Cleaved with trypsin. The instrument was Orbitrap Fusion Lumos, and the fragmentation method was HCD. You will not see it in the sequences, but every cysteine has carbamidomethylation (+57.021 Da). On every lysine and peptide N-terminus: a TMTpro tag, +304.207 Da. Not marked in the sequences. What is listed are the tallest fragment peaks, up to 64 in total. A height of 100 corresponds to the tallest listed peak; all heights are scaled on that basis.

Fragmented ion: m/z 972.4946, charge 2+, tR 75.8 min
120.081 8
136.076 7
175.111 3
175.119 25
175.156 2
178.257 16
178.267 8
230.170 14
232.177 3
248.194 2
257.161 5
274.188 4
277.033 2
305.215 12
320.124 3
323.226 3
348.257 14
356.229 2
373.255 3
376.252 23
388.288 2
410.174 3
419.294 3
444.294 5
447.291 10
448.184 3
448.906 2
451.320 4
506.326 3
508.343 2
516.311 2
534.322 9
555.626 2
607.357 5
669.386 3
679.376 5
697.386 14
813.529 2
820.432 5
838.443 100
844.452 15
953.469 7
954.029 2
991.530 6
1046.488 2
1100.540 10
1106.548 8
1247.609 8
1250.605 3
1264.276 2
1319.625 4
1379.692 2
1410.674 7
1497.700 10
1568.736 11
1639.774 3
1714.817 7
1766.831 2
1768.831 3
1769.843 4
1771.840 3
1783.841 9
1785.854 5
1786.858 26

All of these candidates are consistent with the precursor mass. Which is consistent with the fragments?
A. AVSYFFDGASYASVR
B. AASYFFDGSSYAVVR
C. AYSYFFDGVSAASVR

AASYFFDGSSYAVVR, choice B. Matched b and y ions: 5 for A, 20 for B and 5 for C.

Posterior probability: 0.99
Labelled peaks:
mz,ion
120.08,Imm-F
136.08,Imm-Y
175.12,y1
257.16,y2-NH3
274.19,y2
305.22,intact tag
320.12,FDG internal
348.26,a1
356.23,y3-NH3
373.26,y3
376.25,b1
410.17,FFD internal
419.29,a2
444.29,y4
447.29,b2
506.33,a3
516.31,b3-H2O
534.32,b3
607.36,y5
669.39,a4
679.38,b4-H2O
697.39,b4
820.43,y8-H2O
838.44,y8
844.45,b5
953.47,y9
991.53,b6
1100.54,y10
1106.55,b7
1247.61,y11
1250.61,b9
1319.63,b10-H2O
1410.67,y12
1497.70,y13
1568.74,y14